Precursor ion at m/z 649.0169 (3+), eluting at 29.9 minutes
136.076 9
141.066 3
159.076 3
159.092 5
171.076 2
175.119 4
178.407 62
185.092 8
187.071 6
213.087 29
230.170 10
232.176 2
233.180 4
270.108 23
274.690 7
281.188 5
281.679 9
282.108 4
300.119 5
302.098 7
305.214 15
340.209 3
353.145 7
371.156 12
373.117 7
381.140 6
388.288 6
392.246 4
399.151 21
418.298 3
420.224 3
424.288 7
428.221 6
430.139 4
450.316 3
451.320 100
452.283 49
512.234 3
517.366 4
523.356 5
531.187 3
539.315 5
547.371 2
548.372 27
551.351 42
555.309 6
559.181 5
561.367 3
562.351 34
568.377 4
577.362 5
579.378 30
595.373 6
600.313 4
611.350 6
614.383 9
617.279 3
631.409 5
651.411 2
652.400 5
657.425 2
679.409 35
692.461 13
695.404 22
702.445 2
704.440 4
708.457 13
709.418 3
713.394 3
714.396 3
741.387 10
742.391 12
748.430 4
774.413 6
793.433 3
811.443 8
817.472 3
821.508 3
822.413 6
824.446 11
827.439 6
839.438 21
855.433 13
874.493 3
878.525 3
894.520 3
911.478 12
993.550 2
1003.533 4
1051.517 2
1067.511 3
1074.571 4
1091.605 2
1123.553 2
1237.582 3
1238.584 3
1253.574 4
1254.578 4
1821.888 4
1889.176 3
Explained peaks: 451.32 y1 +K[TMTpro]; 579.38 y2 +Q; 692.46 y3 +L; 821.51 y4 +E; 878.53 y5 +G; 993.55 y6 +D; 452.28 b1 +[TMTpro]-F; 551.35 b2 +V; 679.41 b3 +Q; 839.44 b4 +C[Carbamidomethyl]; 1067.51 b6 +P[Oxidation]D; 1253.57 b8 +GE; 561.37 y2-H2O; 562.35 y2-NH3; 281.68 y2-NH3(2+); 822.41 b4-NH3; 424.29 a1; 523.36 a2; 651.41 a3; 811.44 a4; 302.10 internal DGE; 305.21 whole tag; 1254.58 b8 isotope
Possible identities:
1. [TMTpro]-FVQC[Carbamidomethyl]P[Oxidation]DGELQK[TMTpro]: fair
Precursor neutral mass: 1944.029 Da

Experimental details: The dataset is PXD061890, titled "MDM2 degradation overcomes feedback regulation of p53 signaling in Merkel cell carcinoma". Organism(s): Homo sapiens. Digestion protease: trypsin. Spectra from Orbitrap Fusion Lumos, fragmentation method HCD.